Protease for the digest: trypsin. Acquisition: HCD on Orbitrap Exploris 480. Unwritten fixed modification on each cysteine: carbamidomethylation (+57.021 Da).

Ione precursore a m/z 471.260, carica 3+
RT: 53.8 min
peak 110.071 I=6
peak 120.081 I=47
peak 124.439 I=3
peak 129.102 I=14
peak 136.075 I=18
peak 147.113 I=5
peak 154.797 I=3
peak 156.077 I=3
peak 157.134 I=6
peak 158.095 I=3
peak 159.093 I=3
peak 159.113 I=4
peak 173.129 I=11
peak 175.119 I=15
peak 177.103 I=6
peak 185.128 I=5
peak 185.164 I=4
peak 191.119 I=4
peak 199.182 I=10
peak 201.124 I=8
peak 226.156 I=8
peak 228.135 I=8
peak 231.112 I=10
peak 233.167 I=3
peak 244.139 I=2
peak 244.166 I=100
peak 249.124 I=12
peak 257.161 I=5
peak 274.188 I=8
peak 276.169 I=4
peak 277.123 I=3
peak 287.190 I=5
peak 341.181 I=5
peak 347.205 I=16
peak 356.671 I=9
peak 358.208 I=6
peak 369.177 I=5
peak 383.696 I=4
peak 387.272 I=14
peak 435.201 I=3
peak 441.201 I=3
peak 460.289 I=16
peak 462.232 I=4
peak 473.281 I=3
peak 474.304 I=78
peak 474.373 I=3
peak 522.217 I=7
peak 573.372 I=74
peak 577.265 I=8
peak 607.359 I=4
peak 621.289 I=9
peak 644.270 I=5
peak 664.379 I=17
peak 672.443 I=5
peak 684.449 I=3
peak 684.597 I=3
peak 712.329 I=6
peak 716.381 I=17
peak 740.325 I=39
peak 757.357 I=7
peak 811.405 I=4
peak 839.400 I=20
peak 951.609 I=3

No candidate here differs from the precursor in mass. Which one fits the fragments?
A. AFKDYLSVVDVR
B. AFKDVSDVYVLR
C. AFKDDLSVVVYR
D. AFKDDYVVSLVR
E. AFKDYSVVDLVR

D
b and y ions with a match: 4 for A, 4 for B, 4 for C, 12 for D and 8 for E.

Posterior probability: 99%
Ions assigned:
y1: 175.12
y2: 274.19
y3: 387.27
y4: 474.30
y5: 573.37
y5++: 287.19
y6: 672.44
b3: 347.21
b4: 462.23
b5: 577.27
b6: 740.33
b7: 839.40
y1-NH3: 158.10
y2-NH3: 257.16
a2: 191.12
a6: 712.33
a7: 811.41
int. SL-CO: 173.13
int. SL: 201.12
int. FK: 276.17
int. KDDY: 522.22
immonium F: 120.08
immonium Y: 136.08